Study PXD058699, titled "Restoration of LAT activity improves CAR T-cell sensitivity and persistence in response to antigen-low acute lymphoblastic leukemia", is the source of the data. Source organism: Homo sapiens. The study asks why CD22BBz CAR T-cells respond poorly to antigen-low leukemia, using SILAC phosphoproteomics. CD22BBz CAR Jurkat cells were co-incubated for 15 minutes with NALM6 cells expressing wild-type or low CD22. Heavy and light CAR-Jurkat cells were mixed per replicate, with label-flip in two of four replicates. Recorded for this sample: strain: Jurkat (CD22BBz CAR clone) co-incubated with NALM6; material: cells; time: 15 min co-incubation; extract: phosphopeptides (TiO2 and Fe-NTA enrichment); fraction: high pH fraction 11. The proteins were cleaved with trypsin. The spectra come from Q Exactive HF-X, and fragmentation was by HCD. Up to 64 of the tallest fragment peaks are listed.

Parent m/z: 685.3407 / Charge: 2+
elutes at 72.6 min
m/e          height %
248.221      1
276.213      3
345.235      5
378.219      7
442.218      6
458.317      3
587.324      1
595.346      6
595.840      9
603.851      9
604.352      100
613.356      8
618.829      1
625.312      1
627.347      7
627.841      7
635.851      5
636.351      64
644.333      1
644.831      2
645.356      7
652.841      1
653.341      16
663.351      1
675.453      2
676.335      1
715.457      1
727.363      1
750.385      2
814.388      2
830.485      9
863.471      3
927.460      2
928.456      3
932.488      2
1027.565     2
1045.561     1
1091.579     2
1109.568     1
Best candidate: R(+6)IS(ph)LSGLDNM(ox)R(+6)
Confidence: 99%
Could also be: nothing close
Modified residues: a heavy SILAC label on R1, phosphorylation on S3, oxidation on M10 and a heavy SILAC label on R11
Elemental formula: C39[13C]12H93N18O21PS
Calculated monoisotopic mass: 1368.6624 Da
Explained intensity: 44%
Bond coverage: 5 of 10
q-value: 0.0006
Protein match: GRB2-associated-binding protein 3 (GAB3, Q8WWW8)
Residues: 342-352
Order not shown by the fragments: R1-I2, G6-D8, N9-R11
Interpreted peaks: 442.218 is y3, 727.363 is y6, 814.388 is y7, 927.460 is y8, 276.213 is b2, 928.456 is b8, 378.219 is y3-CH4SO, 663.351 is y6-CH4SO, 750.385 is y7-CH4SO, 863.471 is y8-CH4SO, 1109.568 is y10-H3PO4, 345.235 is b3-H3PO4, 458.317 is b4-H3PO4, 625.312 is b5-H2O, 715.457 is b7-H3PO4, 830.485 is b8-H3PO4, 1091.579 is b10-H3PO4, 248.221 is a2, 636.351 is p-H3PO4^2, 653.341 is p-CH4SO^2, 676.335 is p-H2O^2